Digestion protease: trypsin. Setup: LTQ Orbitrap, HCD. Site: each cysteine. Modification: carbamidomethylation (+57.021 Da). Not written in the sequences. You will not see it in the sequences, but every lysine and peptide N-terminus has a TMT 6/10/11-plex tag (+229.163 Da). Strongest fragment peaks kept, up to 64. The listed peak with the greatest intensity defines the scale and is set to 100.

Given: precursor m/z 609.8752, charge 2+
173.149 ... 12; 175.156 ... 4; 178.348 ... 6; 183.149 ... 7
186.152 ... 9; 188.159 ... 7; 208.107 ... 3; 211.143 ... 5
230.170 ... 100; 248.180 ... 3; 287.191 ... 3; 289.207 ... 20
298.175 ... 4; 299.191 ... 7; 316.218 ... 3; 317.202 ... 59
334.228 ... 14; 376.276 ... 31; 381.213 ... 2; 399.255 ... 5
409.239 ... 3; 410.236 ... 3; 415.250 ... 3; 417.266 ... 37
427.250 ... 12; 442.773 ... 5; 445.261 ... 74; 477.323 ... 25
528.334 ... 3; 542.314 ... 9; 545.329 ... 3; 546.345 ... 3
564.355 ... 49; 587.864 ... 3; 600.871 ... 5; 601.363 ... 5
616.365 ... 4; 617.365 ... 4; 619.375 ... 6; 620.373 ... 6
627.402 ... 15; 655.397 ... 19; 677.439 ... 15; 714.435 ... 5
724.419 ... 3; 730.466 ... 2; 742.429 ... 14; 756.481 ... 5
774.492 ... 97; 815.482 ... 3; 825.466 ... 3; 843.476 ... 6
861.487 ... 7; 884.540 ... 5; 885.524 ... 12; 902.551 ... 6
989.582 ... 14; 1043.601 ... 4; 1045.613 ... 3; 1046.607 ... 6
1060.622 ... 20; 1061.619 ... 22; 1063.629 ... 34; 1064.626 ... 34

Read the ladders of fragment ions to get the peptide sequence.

The precursor sits at m/z 609.8752 with charge 2+, so the neutral mass is 1217.736 Da.

y series, read from the C-terminus, starting from water plus a proton (19.018):
y1 376.276: +357.258 = K(+229.16)
y2 477.323: +101.047 = T
y3 564.355: +87.032 = S
y4 677.439: +113.084 = L/I
y5 774.492: +97.053 = P
y6 902.551: +128.059 = Q
Difference between MH+ and the last y ion: 316.19 = S with the terminal +229.16

We read the b series from the N-terminus, starting from a proton (1.007):
b1 317.202: +316.195 = S with the terminal +229.16
b2 445.261: +128.059 = Q
b3 542.314: +97.053 = P
b4 655.397: +113.083 = L/I
b5 742.429: +87.032 = S
b6 843.476: +101.047 = T
Last b -> MH+ - H2O (whole peptide): 357.26 = K(+229.16)

The peptide that matches is SQPLSTK, with a calculated mass of 1217.739 Da. Telling L from I takes more than these masses.

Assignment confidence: high, 90%
Other candidates: SQPISTK (very low, 5%)
Fragment assignments (first sequence): 230.17 intact tag; 774.49 y5; 445.26 b2; 317.20 b1; 564.36 y3; 417.27 a2; 376.28 y1; 477.32 y2; 289.21 a1; 655.40 b4; 677.44 y4; 627.40 a4; 742.43 b5; 427.25 b2-H2O; 885.52 y6-NH3; 542.31 b3; 183.15 PL-CO internal; 902.55 y6; 843.48 b6; 601.36 precursor-NH3++; 600.87 precursor-H2O++; 756.48 y5-H2O; 714.44 a5; 442.77 y6-H2O++; 884.54 y6-H2O; 211.14 PL internal; 298.18 PLS internal; 724.42 b5-H2O; 815.48 a6; 546.35 y3-H2O; 825.47 b6-H2O